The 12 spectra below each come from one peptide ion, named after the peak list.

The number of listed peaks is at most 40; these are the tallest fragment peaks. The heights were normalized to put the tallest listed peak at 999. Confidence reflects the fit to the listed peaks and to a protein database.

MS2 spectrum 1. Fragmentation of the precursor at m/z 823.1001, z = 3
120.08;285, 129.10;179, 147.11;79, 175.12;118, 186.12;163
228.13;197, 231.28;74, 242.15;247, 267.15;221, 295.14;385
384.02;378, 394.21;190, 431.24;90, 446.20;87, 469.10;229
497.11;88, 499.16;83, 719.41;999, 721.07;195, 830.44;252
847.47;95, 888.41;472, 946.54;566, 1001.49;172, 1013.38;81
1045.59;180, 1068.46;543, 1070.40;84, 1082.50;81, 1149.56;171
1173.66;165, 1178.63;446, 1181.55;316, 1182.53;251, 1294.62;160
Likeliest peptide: NVGHEISESDLLQVVQPFGTVAK
Posterior probability: 0.90
Theoretical neutral mass: 2466.2755 Da; Mass error: +1.2 ppm; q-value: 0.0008
Fragment ions: y7+ (719.41); y9+ (946.54); b10+ (1068.46); b11+ (1181.55); F immonium (120.08); y8-NH3+ (830.44); internal LQ (242.15); internal QV (228.13); y10+ (1045.59); y1-H2O+ (129.10); y11+ (1173.66); a2+ (186.12); b12+ (1294.62); y8+ (847.47); y1+ (147.11)

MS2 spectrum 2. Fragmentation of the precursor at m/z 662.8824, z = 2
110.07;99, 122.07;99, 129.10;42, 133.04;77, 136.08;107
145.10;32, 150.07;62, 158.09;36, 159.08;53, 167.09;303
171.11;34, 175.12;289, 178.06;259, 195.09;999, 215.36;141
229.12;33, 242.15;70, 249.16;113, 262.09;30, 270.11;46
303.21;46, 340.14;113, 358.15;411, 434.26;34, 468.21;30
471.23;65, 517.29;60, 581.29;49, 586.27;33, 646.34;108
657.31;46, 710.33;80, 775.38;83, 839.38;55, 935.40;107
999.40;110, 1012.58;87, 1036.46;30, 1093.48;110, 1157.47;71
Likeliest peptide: AVAAPTIPATEKR
Posterior probability: 0.90
Theoretical neutral mass: 1323.7510 Da; Mass error: -0.6 ppm; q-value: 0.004
Fragment ions: y1+ (175.12); y9+ (1012.58); b3+ (242.15); y2+ (303.21); y1-NH3+ (158.09); b2+ (171.11)

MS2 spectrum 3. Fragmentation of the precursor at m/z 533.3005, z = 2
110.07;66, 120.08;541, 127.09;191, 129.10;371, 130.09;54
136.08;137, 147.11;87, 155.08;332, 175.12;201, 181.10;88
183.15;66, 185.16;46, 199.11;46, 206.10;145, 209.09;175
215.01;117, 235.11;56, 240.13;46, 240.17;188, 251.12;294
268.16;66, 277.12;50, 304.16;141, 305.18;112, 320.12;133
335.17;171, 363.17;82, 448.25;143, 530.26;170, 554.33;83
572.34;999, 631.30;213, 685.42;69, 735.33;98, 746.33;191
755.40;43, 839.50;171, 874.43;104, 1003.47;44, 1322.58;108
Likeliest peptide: EPGPLPGIGTK
Posterior probability: 0.99
Theoretical neutral mass: 1064.5866 Da; Mass error: -0.2 ppm; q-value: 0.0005
Fragment ions: y6+ (572.34); y1-H2O+ (129.10); b2-H2O+ (209.09); y9+ (839.50); y3+ (305.18); y1+ (147.11); y6-H2O+ (554.33); b4-H2O+ (363.17); y7+ (685.42); internal GPL (268.16); y1-NH3+ (130.09); a2+ (199.11)

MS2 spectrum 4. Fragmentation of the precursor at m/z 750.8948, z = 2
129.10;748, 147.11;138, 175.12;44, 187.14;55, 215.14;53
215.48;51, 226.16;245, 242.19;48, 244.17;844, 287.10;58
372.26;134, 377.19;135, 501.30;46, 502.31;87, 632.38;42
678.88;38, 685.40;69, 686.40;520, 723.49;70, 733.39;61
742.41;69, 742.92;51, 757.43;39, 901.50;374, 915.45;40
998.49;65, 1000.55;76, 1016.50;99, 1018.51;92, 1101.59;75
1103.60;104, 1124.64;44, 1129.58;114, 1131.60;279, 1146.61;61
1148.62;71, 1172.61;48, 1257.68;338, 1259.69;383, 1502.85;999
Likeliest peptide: ITNGDVPETIEGKK
Posterior probability: 0.90
Theoretical neutral mass: 1499.7831 Da; Mass error: -5.4 ppm; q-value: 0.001
Fragment ions: y1-H2O+ (129.10); y8+ (901.50); y1+ (147.11); a2+ (187.14); b2+ (215.14); y11+ (1172.61)

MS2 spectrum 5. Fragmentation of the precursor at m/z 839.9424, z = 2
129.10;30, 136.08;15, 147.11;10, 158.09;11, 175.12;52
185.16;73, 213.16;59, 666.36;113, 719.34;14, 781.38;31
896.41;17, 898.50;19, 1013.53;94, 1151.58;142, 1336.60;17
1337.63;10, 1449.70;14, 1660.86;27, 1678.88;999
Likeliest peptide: VILSDVRDDLYNTR
Posterior probability: 0.90
Theoretical neutral mass: 1677.8686 Da; Mass error: +1.0 ppm; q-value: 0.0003
Fragment ions: precursor+ (1678.88); y9+ (1151.58); y5+ (666.36); b9+ (1013.53); a2+ (185.16); b2+ (213.16); y1+ (175.12); y6+ (781.38); b8+ (898.50); y11-NH3+ (1336.60); y7+ (896.41); Y immonium (136.08); y12-NH3+ (1449.70); y1-NH3+ (158.09)

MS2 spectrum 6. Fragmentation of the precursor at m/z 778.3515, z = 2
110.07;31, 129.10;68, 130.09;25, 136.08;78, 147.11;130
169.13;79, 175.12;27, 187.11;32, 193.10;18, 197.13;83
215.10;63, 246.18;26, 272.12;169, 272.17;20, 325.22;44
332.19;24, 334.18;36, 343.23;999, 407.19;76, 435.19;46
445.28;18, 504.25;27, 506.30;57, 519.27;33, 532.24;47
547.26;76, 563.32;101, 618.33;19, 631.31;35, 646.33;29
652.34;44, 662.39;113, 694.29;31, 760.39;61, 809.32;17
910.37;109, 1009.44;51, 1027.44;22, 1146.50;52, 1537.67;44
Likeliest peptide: [Gln->pyro-Glu]-QIGQHVTDC[Carbamidomethyl]SNASR
Posterior probability: 0.90
Theoretical neutral mass: 1554.6845 Da; Mass error: +2.5 ppm; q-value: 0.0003
Fragment ions: y8+ (910.37); a2+ (197.13); b5+ (547.26); y10+ (1146.50); y9+ (1009.44); a5+ (519.27); y6+ (694.29); H immonium (110.07); b6+ (646.33); y1+ (175.12); a6+ (618.33); y7+ (809.32)

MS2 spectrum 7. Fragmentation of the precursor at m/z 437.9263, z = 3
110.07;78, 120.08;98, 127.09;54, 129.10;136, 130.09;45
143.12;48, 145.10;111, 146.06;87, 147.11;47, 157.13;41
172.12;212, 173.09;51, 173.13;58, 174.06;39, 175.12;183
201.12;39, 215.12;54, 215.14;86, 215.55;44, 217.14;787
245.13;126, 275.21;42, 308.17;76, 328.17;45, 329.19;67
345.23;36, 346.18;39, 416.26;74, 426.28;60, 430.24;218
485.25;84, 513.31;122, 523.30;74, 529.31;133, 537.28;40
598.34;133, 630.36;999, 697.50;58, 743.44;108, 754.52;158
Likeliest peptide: ATGDNVGPLLVKK
Posterior probability: 0.90
Theoretical neutral mass: 1310.7558 Da; Mass error: +1.0 ppm; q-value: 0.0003
Fragment ions: y7+ (754.52); y1-H2O+ (129.10); a2+ (145.10); y6+ (697.50); b2+ (173.09); y1+ (147.11); y1-NH3+ (130.09); y2+ (275.21)

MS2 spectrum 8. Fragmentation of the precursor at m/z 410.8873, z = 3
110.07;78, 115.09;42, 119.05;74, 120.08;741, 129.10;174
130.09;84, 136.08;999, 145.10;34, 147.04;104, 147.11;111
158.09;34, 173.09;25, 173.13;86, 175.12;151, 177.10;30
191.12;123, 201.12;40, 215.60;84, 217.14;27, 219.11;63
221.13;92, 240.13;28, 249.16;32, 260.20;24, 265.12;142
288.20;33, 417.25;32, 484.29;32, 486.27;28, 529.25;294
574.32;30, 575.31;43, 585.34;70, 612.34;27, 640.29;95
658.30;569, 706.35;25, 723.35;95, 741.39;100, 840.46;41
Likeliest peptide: FAATVEQSHLK
Posterior probability: 0.99
Theoretical neutral mass: 1229.6404 Da; Mass error: -0.3 ppm; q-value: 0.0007
Fragment ions: F immonium (120.08); y1-H2O+ (129.10); a2+ (191.12); y1+ (147.11); y6+ (741.39); y1-NH3+ (130.09); H immonium (110.07); b2+ (219.11); y7+ (840.46); y4+ (484.29); y5+ (612.34); y2+ (260.20)

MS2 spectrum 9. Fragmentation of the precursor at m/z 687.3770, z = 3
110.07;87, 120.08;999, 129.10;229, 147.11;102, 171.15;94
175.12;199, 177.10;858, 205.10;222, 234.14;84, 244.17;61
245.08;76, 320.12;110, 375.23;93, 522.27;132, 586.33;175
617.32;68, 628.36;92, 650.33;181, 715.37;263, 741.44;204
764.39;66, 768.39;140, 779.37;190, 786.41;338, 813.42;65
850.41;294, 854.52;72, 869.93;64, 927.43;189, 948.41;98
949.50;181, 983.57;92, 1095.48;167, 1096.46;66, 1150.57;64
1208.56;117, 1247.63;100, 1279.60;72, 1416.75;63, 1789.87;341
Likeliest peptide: RLGVMALLEQPFIKDDSK
Posterior probability: 0.90
Theoretical neutral mass: 2059.1136 Da; Mass error: -2.1 ppm; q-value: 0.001
Fragment ions: F immonium (120.08); y1-H2O+ (129.10); b7+ (741.44); y8+ (949.50); y1+ (147.11); b6+ (628.36); b9+ (983.57); y2+ (234.14)

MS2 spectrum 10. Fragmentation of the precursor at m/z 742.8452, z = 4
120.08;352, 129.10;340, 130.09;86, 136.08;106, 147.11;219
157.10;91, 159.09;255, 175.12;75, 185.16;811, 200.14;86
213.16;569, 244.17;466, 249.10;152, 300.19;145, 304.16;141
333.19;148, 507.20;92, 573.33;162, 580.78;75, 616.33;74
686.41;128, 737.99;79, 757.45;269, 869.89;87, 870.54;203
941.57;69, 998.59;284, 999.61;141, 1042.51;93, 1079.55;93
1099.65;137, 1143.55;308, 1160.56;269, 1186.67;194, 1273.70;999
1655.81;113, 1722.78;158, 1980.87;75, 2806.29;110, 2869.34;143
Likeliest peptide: VGFVFREHGNSPGYYDGRYWTM[Oxidation]WK
Posterior probability: 0.90
Theoretical neutral mass: 2967.3551 Da; Mass error: -1.2 ppm; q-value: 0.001
Fragment ions: F immonium (120.08); a2+ (129.10); b10+ (1143.55); W immonium (159.09); y1+ (147.11); y2+ (333.19); y23+ (2869.34); b3+ (304.16); Y immonium (136.08); y8-CH4SO+ (1079.55); b2+ (157.10); y13++ (869.89); y1-NH3+ (130.09)

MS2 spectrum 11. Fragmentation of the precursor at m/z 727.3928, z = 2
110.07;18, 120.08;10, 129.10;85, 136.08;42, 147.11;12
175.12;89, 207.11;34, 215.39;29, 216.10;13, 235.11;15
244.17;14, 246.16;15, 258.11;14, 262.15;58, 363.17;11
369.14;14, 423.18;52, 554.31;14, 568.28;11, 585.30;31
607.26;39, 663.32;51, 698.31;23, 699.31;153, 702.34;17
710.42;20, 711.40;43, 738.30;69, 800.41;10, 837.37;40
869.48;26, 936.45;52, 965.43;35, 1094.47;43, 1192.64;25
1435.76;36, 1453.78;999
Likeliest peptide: LGVRVETNPPESR
Posterior probability: 0.90
Theoretical neutral mass: 1452.7685 Da; Mass error: +1.8 ppm; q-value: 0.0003
Fragment ions: precursor+ (1453.78); y1+ (175.12); y2+ (262.15); y5+ (585.30); b8+ (869.48); b11+ (1192.64); y5-NH3+ (568.28)

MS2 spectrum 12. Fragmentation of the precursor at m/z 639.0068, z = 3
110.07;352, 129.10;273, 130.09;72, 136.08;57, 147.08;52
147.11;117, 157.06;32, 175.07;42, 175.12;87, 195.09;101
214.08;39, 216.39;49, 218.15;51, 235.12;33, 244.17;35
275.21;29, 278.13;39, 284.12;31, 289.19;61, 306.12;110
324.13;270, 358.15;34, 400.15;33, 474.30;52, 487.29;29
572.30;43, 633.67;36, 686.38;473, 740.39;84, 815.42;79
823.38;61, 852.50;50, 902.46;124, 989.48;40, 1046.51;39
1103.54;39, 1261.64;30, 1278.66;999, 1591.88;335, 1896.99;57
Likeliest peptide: EGHPTAVLVRDPAPADAAK
Posterior probability: 0.90
Theoretical neutral mass: 1913.9959 Da; Mass error: +1.4 ppm; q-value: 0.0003
Fragment ions: H immonium (110.07); y16+ (1591.88); y1-H2O+ (129.10); b3+ (324.13); y1+ (147.11); b3-H2O+ (306.12); y8+ (740.39); y1-NH3+ (130.09); y3+ (289.19); y2+ (218.15); y6+ (572.30); internal DPA (284.12)

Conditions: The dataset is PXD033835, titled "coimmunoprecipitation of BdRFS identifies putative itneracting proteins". The sample was prepared from Brachypodium distachyon. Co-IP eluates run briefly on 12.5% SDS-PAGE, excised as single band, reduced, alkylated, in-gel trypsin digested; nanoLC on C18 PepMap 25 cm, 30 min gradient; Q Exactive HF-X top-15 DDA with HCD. Protein cleavage by trypsin. Fragment peaks have been charge-reduced to 1+ wherever their charge could be determined.